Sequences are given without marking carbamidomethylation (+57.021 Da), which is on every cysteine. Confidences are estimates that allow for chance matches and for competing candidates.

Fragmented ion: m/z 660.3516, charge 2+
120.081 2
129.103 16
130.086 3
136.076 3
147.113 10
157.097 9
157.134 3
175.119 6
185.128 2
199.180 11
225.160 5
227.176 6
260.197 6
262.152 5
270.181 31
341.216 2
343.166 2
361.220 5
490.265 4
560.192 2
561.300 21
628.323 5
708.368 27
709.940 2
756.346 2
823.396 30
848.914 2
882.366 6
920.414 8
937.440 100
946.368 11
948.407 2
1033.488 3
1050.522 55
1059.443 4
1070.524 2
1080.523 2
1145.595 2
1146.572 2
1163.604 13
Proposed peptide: GVLLNDFAEVSR, probability 99%
PTMs: none | Calculated mass: 1318.6881 Da | Error: +0.4 ppm | Cleavages seen: 10 of 11 | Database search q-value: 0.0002 | Neutral mass: 1318.689 Da | Order taken from the database: G1-V2
Fragment annotation: {"120.081": "imm(F)", "129.103": "a2", "157.097": "b2", "175.119": "y1", "199.180": "LL-28 internal", "227.176": "LL internal", "262.152": "y2", "270.181": "b3", "341.216": "LLN internal", "361.220": "y3", "490.265": "y4", "561.300": "y5", "708.368": "y6", "823.396": "y7", "920.414": "y8-17", "937.440": "y8", "1033.488": "y9-17", "1050.522": "y9", "1145.595": "b11", "1146.572": "y10-17", "1163.604": "y10"}

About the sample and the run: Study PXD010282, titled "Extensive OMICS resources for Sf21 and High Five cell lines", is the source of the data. Organisms in this study: Spodoptera frugiperda and Trichoplusia ni. Sample conditions: strain: High Five; material: cells; extract: tryptic peptides, high pH reversed-phase prefractionated; method: MaxQuant Andromeda peak list, HCD FTMS. Digestion: trypsin. The software merged each recognised isotope cluster into one peak at charge 1.